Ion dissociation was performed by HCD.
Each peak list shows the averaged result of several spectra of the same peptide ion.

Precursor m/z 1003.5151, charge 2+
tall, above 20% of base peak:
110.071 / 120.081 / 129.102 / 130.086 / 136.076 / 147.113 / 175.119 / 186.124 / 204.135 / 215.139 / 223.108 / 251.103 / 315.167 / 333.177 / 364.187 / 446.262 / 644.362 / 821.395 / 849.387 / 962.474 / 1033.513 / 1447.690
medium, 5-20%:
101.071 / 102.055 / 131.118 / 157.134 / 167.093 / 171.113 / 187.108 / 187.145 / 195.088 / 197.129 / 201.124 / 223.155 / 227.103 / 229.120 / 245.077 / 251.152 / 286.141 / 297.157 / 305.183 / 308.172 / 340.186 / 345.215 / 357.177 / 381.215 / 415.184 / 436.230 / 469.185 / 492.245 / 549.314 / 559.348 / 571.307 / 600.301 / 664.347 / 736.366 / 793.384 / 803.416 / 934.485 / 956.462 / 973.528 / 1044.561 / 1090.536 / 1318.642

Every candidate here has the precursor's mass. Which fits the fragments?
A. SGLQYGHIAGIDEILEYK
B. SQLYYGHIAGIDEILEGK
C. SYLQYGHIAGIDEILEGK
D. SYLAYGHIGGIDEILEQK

The answer is C. Compare the matched b and y ions: 1 for A, 15 for B, 17 for C and 5 for D.

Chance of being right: 0.99
Identified fragments:
ion	m/z
Q immonium	101.071
E immonium	102.055
H immonium	110.071
y1-H2O+	129.102
y1-NH3+	130.086
Y immonium	136.076
y1+	147.113
GH-CO internal	167.093
GI internal	171.113
y2-H2O+	186.124
y2-NH3+	187.108
GH internal	195.088
ID-CO internal	201.124
y2+	204.135
a2+	223.108
HI-CO internal	223.155
ID internal	229.120
DE internal	245.077
b2+	251.103
HI internal	251.152
GID internal	286.141
GHI internal	308.172
y3-H2O+	315.167
y3+	333.177
AGID internal	357.177
b3+	364.187
GIDE internal	415.184
y4+	446.262
b4+	492.245
y5+	559.348
y7+	803.416
a7+	821.395
b7+	849.387
a8+	934.485
b8+	962.474
y9+	973.528
b9+	1033.513
y10+	1044.561
b10+	1090.536
b12+	1318.642
b13+	1447.690